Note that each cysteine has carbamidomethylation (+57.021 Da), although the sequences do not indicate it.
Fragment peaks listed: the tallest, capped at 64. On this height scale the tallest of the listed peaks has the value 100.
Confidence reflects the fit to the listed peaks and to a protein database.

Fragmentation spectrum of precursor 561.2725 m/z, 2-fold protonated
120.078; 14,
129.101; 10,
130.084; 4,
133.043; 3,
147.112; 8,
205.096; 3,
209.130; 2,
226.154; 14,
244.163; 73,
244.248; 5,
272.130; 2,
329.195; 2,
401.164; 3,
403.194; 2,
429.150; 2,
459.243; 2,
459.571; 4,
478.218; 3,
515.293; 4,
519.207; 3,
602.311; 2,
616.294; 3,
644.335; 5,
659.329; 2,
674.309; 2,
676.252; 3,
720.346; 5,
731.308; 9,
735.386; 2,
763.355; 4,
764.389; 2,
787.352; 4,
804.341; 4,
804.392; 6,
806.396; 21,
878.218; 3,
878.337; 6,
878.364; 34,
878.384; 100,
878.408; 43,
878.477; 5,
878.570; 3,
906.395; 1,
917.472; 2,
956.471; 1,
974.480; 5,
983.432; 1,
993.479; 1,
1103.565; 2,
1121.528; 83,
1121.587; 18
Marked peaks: 147.11: y1; 244.16: y2; 515.29: y4; 644.34: y5; 974.48: y8; 205.10: b2; 478.22: b4; 763.36: b6; 878.38: b7; 129.10: y1-18; 130.08: y1-17; 226.15: y2-18; 956.47: y8-18; 120.08: immonium F; 133.04: immonium C(cam)
Suggested sequence: FGLCERDPK, 0.99
Formula: C48H76N14O15S; Precursor mass error: -2.7 ppm; Matched intensity: 46%; Species: Mus musculus; Observed mass: 1120.530 Da; Stretches of unproven order: L3-C4

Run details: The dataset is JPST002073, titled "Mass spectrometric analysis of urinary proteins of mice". The material is from Mus musculus. The enzyme used for digestion was trypsin. Instrument of acquisition: TripleTOF 5600.